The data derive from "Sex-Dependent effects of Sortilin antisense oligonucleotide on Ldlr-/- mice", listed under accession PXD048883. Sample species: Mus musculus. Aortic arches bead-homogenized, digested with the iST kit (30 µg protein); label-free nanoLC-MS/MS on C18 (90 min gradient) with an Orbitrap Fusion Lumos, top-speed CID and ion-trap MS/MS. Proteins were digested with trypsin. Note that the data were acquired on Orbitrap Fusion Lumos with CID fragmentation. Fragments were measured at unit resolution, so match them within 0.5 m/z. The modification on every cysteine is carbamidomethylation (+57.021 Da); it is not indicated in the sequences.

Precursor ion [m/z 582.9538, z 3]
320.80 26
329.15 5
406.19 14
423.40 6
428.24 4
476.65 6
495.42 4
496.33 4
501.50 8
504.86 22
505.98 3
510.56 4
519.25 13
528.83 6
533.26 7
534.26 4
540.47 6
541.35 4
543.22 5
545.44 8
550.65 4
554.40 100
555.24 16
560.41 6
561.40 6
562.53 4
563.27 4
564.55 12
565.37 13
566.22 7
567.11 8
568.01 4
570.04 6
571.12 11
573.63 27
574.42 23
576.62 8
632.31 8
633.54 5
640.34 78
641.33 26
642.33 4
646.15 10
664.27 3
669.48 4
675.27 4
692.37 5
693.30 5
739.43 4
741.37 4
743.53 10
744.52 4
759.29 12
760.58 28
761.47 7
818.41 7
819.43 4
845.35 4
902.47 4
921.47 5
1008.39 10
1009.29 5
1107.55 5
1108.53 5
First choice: HDGTYTVAYVPDVPGR - 0.99
PTMs: none; Formula: C78H115N21O25; Calculated monoisotopic mass: 1745.8373 Da; Backbone bonds with an ion: 7 of 15; Source protein: Filamin-A (Flna, Q8BTM8); Residues: 1600-1615; Protein's organism: Mus musculus; Observed mass: 1745.840 Da; Specificity: one end was not made by the enzyme; Order not shown by the fragments: H1-T6, V7-A8, P14-R16
Peak assignments: 554.40 (b10++); 640.34 (y6); 320.80 (y6++); 641.33 (y6 M+1); 504.86 (b9++); 1008.39 (b9); 545.44 (b10-H2O++); 423.40 (b8++); 329.15 (y3); 543.22 (y5); 1107.55 (b10); 1009.29 (b9 M+1); 739.43 (y7); 902.47 (y8); 428.24 (y4); 845.35 (b8); 675.27 (b6)